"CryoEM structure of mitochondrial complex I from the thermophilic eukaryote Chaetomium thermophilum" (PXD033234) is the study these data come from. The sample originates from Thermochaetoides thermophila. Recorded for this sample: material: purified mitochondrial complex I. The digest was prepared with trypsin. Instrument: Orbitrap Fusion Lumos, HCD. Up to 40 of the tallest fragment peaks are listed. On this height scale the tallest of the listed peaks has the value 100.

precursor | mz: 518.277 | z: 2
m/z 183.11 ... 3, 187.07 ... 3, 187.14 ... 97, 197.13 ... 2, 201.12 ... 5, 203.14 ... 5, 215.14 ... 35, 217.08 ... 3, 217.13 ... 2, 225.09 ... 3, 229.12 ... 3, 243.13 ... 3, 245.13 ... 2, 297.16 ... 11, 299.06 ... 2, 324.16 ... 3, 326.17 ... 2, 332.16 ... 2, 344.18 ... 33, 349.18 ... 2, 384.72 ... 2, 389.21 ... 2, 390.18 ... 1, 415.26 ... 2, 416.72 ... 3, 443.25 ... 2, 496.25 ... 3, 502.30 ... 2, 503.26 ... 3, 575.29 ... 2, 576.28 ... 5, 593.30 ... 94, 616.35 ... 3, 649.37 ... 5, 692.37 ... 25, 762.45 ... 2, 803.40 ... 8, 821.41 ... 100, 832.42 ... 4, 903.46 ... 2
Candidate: TIEVPFSSR
Confidence in the match: confident
Not ruled out: -
Calculated monoisotopic mass: 1034.5397 Da
Explained intensity: 90%
Bond coverage: 5 of 8
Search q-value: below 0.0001
Source protein: LEM-like domain-containing protein (CTHT_0059670, G0SET8)
Residues: 276-284
Taxon: Chaetomium thermophilum
Observed mass: 1034.539 Da
Labelled peaks: {"349.18": "y3", "496.25": "y4", "593.30": "y5", "297.16": "y5²⁺", "692.37": "y6", "821.41": "y7", "215.14": "b2", "344.18": "b3", "443.25": "b4", "332.16": "y3-NH3", "575.29": "y5-H2O", "576.28": "y5-NH3", "803.40": "y7-H2O", "197.13": "b2-H2O", "326.17": "b3-H2O", "187.14": "a2", "415.26": "a4", "201.12": "EV-CO internal", "217.13": "PF-CO internal", "229.12": "EV internal", "243.13": "IE internal", "245.13": "PF internal"}